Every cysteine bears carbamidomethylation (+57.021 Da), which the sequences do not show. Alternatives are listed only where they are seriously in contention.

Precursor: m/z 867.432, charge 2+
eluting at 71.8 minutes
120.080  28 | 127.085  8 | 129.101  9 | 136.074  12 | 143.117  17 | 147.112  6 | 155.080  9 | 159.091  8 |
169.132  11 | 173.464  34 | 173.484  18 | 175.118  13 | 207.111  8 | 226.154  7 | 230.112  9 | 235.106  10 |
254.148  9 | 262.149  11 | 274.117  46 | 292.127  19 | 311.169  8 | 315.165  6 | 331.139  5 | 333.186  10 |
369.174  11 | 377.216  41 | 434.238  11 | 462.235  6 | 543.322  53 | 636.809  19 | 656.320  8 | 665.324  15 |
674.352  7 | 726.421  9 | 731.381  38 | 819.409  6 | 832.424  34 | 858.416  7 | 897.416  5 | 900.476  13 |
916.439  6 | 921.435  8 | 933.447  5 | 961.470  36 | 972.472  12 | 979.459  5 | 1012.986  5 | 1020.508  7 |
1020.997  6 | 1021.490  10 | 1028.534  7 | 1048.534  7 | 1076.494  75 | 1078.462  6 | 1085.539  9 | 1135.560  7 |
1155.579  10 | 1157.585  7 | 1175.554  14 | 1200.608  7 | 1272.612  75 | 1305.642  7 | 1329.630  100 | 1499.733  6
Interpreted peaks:
| m/z | ion |
|---|---|
| 1329.630 | y13 |
| 1076.494 | y10 |
| 1272.612 | y12 |
| 543.322 | y5 |
| 274.117 | b3-18 |
| 731.381 | y7 |
| 961.470 | y9 |
| 832.424 | y8 |
| 120.080 | immonium F |
| 292.127 | b3 |
| 636.809 | y12^2+ |
| 665.324 | y13^2+ |
| 1175.554 | y11 |
| 175.118 | y1 |
| 434.238 | a5 |
| 369.174 | int(GPVD) |
| 262.149 | y2 |
| 235.106 | b2 |
| 333.186 | y3 |
| 254.148 | int(GPV) |
| 155.080 | int(GP) |
| 656.320 | y13-18^2+ |
| 207.111 | a2 |
| 127.085 | int(GP-28) |
| 858.416 | p-18^2+ |
| 674.352 | y6 |
| 1499.733 | y15 |
| 315.165 | int(SGIG) |
| 462.235 | b5 |
Assignment: FSGIGPVDETGMPIASR
Match probability: 99%
Mods: none; Formula: C75H120N20O25S; Measured neutral mass: 1732.849 Da

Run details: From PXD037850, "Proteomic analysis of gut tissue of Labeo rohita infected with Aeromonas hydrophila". This sample is of Labeo rohita origin. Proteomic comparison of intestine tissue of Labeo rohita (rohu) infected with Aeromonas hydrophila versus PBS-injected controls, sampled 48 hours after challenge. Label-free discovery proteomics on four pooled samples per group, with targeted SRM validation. Conditions of this sample: material: intestine tissue; treatment: vehicle (PBS injection); time: 48 hours post infection. The protein sample was treated with trypsin for digestion. Peptides were fragmented with HCD and the spectra were recorded on Orbitrap Fusion.